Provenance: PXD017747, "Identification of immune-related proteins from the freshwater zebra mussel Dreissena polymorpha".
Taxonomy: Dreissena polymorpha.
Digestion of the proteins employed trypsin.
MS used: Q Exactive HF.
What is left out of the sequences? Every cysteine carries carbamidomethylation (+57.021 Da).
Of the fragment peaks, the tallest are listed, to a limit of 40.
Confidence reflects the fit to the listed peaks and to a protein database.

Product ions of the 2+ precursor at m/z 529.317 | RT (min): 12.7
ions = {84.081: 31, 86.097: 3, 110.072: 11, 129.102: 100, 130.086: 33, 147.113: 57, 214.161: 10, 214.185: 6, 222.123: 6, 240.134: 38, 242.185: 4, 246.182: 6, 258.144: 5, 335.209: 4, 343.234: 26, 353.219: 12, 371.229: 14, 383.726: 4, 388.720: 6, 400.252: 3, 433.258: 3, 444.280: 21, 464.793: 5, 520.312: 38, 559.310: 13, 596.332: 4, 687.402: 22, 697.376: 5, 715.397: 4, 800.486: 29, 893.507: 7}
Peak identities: 147.113 is y1, 246.182 is y2, 343.234 is y3, 444.280 is y4, 559.310 is y5, 687.402 is y6, 800.486 is y7, 464.793 is y8++, 258.144 is b2, 371.229 is b3, 715.397 is b6, 129.102 is y1-H2O, 130.086 is y1-NH3, 240.134 is b2-H2O, 353.219 is b3-H2O, 893.507 is b8-H2O, 520.312 is parent-H2O++, 242.185 is int. KL, 84.081 is imm(K-NH3), 86.097 is imm(L/I)
Hits:
- EKLKDTPVK - 99%
PTMs: none; Chemical formula: C47H84N12O15; Calculated monoisotopic mass: 1056.6179 Da; Share of listed intensity explained: 88%; Cleavages seen: 8 of 8; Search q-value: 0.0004; Neutral mass: 1056.619 Da